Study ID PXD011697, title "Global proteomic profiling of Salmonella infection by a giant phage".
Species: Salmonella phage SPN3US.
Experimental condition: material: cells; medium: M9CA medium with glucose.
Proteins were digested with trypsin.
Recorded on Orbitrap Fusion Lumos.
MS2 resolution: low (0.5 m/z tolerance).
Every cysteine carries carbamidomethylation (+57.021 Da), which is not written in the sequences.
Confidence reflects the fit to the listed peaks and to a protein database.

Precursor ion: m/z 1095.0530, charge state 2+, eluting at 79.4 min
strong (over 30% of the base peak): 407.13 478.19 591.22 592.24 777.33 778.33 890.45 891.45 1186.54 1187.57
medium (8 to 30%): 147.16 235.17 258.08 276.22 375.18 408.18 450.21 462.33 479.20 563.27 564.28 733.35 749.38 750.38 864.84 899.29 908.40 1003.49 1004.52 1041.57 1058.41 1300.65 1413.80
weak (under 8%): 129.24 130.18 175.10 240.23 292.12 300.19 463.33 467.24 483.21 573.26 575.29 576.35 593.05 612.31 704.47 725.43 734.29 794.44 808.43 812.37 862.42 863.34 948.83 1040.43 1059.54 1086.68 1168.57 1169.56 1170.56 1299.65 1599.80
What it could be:
1. HN[Ammonia-loss]GDALWLIPNRDELSVEK (70%)
Peak labels: y1 (147.16), y2 (276.22), y3 (375.18), y4 (462.33), y5 (575.29), y6 (704.47), y10 (1186.54), y11 (1299.65), b2 (235.17), b3 (292.12), b4 (407.13), b5 (478.19), b6 (591.22), b7 (777.33), b8 (890.45), b9 (1003.49), y1-H2O (129.24), y2-H2O (258.08), y10-H2O (1168.57), y10-NH3 (1169.56), b6-H2O (573.26), a5 (450.21), a6 (563.27), a7 (749.38), a8 (862.42), b4 M+1 (408.18), y4 M+1 (463.33), b5 M+1 (479.20), b6 M+1 (592.24), y10-NH3 M+1 (1170.56), y10 M+1 (1187.57)